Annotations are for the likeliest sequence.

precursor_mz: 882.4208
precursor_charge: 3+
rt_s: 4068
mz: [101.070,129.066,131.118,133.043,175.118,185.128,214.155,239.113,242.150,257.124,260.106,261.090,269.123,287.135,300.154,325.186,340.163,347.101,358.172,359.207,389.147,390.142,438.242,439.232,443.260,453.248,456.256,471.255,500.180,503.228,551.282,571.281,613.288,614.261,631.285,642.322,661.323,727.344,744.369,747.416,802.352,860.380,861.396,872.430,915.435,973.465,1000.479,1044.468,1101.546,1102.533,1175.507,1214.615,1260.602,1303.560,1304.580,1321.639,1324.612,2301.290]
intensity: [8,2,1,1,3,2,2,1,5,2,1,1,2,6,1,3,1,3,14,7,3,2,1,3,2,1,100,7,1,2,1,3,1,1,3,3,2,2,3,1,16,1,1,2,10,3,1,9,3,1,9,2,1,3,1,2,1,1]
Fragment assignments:
175.118 → y1
359.207 → y3
456.256 → y4
571.281 → y5
642.322 → y6
802.352 → y7
915.435 → y8
1044.468 → y9
1175.507 → y10
1303.560 → y11
287.135 → b3
358.172 → b4
471.255 → b5
860.380 → b8
973.465 → b9
1101.546 → b10
1214.615 → b11
438.242 → y4-H2O
439.232 → y4-NH3
269.123 → b3-H2O
340.163 → b4-H2O
453.248 → b5-H2O
443.260 → a5
185.128 → internal AI
214.155 → internal LQ-CO
242.150 → internal LQ
257.124 → internal QQ
260.106 → internal QM
261.090 → internal ME
347.101 → internal C[+57.0215]AD
389.147 → internal QME
390.142 → internal NQM[+15.9949]
503.228 → internal INQM[+15.9949]
101.070 → Q immonium
133.043 → C(cam) immonium
Hits:
  ASQAINQM[+15.9949]LQLQQMEIC[+57.0215]ADPPSR, firm
Mods: oxidation on M8 and carbamidomethylation on C17
Error: -0.1 ppm
Backbone bonds with an ion: 17 of 22
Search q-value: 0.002
Source protein: Cytosol aminopeptidase (S-Lap2, Q9VSM7)
Protein positions: 29-51
Organism: Drosophila melanogaster
Observed mass: 2644.241 Da
Peptide ends: one end was not made by the enzyme
Residues whose order the peaks leave open: A1-Q3, N6-M8, P21-S22

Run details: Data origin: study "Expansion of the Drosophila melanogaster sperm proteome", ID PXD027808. Organism: Drosophila melanogaster. Sample conditions: strain: w1118; material: sperm from seminal vesicles; time: 7 days old; medium: cornmeal medium. Enzyme used for proteolysis: trypsin. The measurements were made on Q Exactive.